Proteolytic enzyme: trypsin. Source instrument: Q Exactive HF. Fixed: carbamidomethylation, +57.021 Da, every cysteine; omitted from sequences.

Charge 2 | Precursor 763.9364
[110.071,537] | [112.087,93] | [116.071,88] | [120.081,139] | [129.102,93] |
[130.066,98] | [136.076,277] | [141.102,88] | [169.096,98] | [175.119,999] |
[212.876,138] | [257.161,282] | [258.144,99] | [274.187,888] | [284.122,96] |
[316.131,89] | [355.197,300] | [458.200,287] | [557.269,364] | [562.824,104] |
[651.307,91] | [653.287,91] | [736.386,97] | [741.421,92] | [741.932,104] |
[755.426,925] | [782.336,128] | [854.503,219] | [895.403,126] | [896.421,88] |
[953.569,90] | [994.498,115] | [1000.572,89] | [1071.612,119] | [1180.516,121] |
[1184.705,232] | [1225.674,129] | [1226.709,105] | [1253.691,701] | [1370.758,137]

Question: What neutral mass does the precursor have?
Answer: Result 1525.858 Da; calc: (m/z − 1.00728) × 2.

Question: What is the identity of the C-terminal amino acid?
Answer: It is arginine (R).

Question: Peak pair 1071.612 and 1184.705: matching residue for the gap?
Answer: A difference of 113.093 is observed; it matches leucine or isoleucine (L/I), residue mass 113.084.

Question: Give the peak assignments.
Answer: 175.12 [y1 +R], 274.19 [y2 +V], 1000.57 [y9], 1071.61 [y10 +A], 1184.71 [y11 +L], 1370.76 [y13 +GE], 741.42 [b7], 854.50 [b8 +L], 953.57 [b9 +V], 562.82 [b11²⁺ +NG], 1253.69 [b12 +E], 257.16 [y2-NH3], 557.27 [y5-NH3], 755.43 [parent-NH3²⁺], 112.09 [immonium R-NH3]

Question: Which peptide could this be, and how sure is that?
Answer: RGELALTLVNGEVR (99%)

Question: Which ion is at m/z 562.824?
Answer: Peak at m/z 562.824, assigned b11²⁺: the first 11 residues (RGELALTLVNG), charge 2+.

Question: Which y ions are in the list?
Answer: y1, y2, y9, y10, y11 and y13.